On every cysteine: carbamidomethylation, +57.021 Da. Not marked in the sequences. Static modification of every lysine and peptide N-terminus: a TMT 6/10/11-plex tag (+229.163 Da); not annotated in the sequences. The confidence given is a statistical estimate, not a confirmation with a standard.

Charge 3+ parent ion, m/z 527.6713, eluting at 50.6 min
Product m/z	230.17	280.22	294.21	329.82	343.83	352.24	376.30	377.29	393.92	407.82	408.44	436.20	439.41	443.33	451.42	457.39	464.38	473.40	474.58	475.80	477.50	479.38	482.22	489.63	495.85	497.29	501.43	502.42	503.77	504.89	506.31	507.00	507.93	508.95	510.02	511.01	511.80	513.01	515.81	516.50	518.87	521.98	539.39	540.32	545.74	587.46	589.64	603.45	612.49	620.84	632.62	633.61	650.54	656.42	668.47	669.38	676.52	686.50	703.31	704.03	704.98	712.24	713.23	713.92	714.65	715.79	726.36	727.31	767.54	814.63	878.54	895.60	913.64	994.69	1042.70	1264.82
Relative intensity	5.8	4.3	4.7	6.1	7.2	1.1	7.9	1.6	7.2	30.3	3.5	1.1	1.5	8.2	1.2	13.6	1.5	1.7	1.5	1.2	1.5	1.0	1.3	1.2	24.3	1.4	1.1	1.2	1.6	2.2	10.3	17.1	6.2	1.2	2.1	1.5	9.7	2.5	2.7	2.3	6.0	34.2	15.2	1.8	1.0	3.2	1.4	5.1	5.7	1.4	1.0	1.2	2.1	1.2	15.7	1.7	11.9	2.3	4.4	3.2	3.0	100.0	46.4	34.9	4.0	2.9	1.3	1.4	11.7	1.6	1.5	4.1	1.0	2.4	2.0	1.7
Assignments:
m/z 376.30: y1 +K
m/z 539.39: y2 +Y
m/z 668.47: y3 +E
m/z 767.54: y4 +V
m/z 895.60: y5 +Q
m/z 994.69: y6 +V
m/z 587.46: b1 +K
m/z 294.21: b1^2
m/z 686.50: b2 +V
m/z 343.83: b2^2
m/z 407.82: b3^2 +Q
m/z 457.39: b4^2 +V
m/z 1042.70: b5 +E
m/z 603.45: b6^2 +Y
m/z 650.54: y3-18
m/z 377.29: y1 13C
m/z 540.32: y2 13C
m/z 669.38: y3 13C
Possible peptides:
1. KVQVEYK - 99%
Modified residues: only the fixed ones; Chemical formula: C65[13C]12H128N13[15N]3O18; Monoisotopic mass: 1579.9906 Da; Precursor mass error: +0.9 ppm; Explained intensity: 24%; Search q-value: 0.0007; Specificity: one end was not made by the enzyme; Stretches of unproven order: none

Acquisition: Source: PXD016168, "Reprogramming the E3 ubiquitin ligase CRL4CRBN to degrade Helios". The sample was taken from Homo sapiens. Proteins were digested with trypsin. Spectra were recorded on Orbitrap Fusion Lumos using CID fragmentation. Fragment tolerance: 0.5 m/z.